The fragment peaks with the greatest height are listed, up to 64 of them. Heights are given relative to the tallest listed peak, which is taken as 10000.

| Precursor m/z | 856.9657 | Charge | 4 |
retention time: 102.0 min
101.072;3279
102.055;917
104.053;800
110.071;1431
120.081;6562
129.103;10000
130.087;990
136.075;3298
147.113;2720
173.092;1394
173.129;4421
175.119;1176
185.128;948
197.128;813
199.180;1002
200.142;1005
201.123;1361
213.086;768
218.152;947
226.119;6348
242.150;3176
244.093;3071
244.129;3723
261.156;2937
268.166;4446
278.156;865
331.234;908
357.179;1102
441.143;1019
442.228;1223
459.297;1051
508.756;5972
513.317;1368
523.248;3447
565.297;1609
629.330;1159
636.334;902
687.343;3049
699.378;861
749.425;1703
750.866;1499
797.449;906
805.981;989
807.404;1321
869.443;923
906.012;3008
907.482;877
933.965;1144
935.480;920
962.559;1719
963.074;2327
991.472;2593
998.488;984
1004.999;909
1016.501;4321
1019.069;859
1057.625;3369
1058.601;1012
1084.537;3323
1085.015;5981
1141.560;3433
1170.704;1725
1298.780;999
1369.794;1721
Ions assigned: {"y1 +K": 147.113, "y2 +A": 218.152, "y3 +L": 331.234, "y4 +Q": 459.297, "y9": 1057.625, "y10 +I": 1170.704, "y11 +Q": 1298.780, "y12 +A": 1369.794, "y13++ +Q": 749.425, "y14++ +L": 805.981, "y16++ +AE": 906.012, "y17++ +I": 962.559, "b4": 513.317, "b6 +GE": 699.378, "b9 +TTD": 1016.501, "b9++": 508.756, "b10++ +L": 565.297, "b11++ +Q": 629.330, "b13++ +DQ": 750.866, "b14++ +I": 807.404, "y1-H2O": 129.103, "y1-NH3": 130.087, "y2-NH3": 201.123, "y14-NH3++": 797.449, "b8-H2O++": 442.228, "b9-H2O": 998.488, "int. DLQ": 357.179, "Q immonium": 101.072, "E immonium": 102.055}
Putative IDs: {"RKLDGETTDLQDQIAELQAQIDELKLQLAK selected as M+1": 0.90}
Modified residues: none; Source protein: Myosin-10 (MYH10, P35580); Organism: Homo sapiens; Residues the ladder does not order: R1-D4, G5-E6, T7-D9, D12-Q13, A15-E16, D22-L26

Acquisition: Sample species: Homo sapiens. Recorded for this sample: material: kidney tissue; method: LC-MS/MS, Q Exactive HF. Digestion was done with trypsin. Fragmentation technique: HCD.